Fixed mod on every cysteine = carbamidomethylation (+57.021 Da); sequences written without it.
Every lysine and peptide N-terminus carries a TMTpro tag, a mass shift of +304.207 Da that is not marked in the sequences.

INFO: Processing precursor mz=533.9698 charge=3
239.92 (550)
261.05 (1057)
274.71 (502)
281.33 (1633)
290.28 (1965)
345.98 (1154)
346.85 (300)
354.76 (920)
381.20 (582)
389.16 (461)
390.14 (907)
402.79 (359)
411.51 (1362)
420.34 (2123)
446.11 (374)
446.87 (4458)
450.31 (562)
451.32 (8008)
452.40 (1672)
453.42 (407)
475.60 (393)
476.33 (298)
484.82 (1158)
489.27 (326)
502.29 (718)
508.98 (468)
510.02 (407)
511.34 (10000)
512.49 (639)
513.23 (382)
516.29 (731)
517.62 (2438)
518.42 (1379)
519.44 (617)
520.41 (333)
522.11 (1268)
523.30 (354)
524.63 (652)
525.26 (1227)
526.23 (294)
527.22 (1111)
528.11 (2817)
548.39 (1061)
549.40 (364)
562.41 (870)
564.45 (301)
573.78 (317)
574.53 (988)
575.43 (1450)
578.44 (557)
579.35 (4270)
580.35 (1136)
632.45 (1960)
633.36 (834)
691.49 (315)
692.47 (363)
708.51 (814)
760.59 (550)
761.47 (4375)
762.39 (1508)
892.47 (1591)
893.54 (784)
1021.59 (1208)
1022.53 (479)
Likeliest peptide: DLVEMEQK (99%)
Mods: only the fixed ones
Intensity explained: 67%
Protein match: Golgin subfamily B member 1 (GOLGB1, Q14789)
Protein positions: 2711-2718
Protein's organism: Homo sapiens
Precursor neutral mass: 1598.888 Da
Order not fixed by the main ion series: D1-V3
Ion assignments:
451.32 y_1
579.35 y_2
290.28 y_2^2
708.51 y_3
354.76 y_3^2
484.82 y_5^2
632.45 b_3
761.47 b_4
381.20 b_4^2
892.47 b_5
446.87 b_5^2
1021.59 b_6
511.34 b_6^2
575.43 b_7^2
562.41 y_2-17
691.49 y_3-17
502.29 b_6-18^2
420.34 b_1 or y_4^2
528.11 precursor-18^3
452.40 y_1+i
580.35 y_2+i
633.36 b_3+i
762.39 b_4+i
893.54 b_5+i
1022.53 b_6+i

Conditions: The sample under study is from Homo sapiens. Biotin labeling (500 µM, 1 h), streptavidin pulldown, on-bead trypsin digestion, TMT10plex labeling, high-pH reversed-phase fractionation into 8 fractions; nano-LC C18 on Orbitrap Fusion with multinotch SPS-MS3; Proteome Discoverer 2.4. Experimental condition: strain: HEK293A; material: cells; extract: streptavidin pulldown of biotinylated proteins; multiplexed conditions: Galphaq(Q209L)-TurboID, Galphaq(wild type)-TurboID, TurboID-CaaX control. Digestion of the proteins employed trypsin. How were the spectra acquired? On Orbitrap Fusion, using CID. The fragment scans are low resolution (about ±0.5 m/z).